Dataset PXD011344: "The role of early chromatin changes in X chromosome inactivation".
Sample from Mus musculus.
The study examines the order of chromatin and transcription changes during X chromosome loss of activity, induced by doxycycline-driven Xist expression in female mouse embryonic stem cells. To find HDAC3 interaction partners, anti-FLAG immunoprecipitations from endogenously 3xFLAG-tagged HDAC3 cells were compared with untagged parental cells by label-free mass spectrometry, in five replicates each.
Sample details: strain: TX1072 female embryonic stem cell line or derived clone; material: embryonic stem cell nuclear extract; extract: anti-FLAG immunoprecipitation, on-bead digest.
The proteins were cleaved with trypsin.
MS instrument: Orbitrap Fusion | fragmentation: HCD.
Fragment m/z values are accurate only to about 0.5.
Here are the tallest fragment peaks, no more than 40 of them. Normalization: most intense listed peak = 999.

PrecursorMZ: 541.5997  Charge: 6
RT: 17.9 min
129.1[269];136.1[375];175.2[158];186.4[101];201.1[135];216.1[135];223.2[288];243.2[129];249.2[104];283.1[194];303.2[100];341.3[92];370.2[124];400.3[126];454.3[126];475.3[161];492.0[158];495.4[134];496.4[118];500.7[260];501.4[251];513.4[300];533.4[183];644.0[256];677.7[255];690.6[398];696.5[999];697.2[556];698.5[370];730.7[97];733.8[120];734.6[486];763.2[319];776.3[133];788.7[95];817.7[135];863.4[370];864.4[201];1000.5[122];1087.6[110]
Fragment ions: y1 +R 175.2, y3 +YH 475.3, y6 +EGD 776.3, y7 +S 863.4, y8 +H 1000.5, y8^2 500.7, y17^3 644.0, y18^3 +T 677.7, y19^3 +G 696.5, y22^3 +SYL 817.7, b2 +SK 216.1, b3 +S 303.2, b4 +P 400.3, b5 +I 513.4, b5-H2O 495.4, Imm-Y 136.1, y7 13C 864.4
Shortlist:
1. SKSPIPGQSYLGTERPSSVSSVHSEGDYHR [confident]
Monoisotopic mass: 3243.5545 Da | Matched intensity: 47% | Cleavages seen: 13 of 29 | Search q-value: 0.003 | From protein: Nuclear receptor corepressor 1 (Ncor1, Q60974) | Protein's organism: Mus musculus | Observed mass: 3243.555 Da